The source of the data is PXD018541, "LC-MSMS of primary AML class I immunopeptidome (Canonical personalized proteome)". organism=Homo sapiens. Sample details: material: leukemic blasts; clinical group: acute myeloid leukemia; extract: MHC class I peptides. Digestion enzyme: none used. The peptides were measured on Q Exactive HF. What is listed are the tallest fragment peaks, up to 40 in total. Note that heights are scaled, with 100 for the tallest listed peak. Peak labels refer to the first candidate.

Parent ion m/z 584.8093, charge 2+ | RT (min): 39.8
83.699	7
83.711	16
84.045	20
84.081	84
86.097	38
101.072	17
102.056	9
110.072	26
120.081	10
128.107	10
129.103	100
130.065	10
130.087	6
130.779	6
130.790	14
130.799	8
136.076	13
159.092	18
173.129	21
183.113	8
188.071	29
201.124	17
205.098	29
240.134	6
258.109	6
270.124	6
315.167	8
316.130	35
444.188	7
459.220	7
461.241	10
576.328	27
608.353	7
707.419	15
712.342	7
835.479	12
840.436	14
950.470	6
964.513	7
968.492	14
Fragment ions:
205.098: y1
712.342: y5
840.436: y6
968.492: y7
201.124: b2
707.419: b6
835.479: b7
964.513: b8
316.130: y2-H2O
444.188: y3-H2O
183.113: b2-H2O
576.328: b5-H2O
173.129: a2
258.109: QE internal
84.045: Imm-E-H2O
84.081: Imm-K-NH3
86.097: Imm-L/I
101.072: Imm-Q
102.056: Imm-E
110.072: Imm-H
159.092: Imm-W
Leading candidate: VTQKHIQEW
Confidence: 0.99
PTMs: none | Molecular formula: C53H81N15O15 | Theoretical neutral mass: 1167.6037 Da | Bonds covered: 6 of 8 | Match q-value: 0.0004 | Source protein: DNA (cytosine-5)-methyltransferase 3A (DNMT3A, Q9Y6K1) | Protein positions: 690-698 | Observed mass: 1167.604 Da | Order taken from the database: V1-T2, H5-I6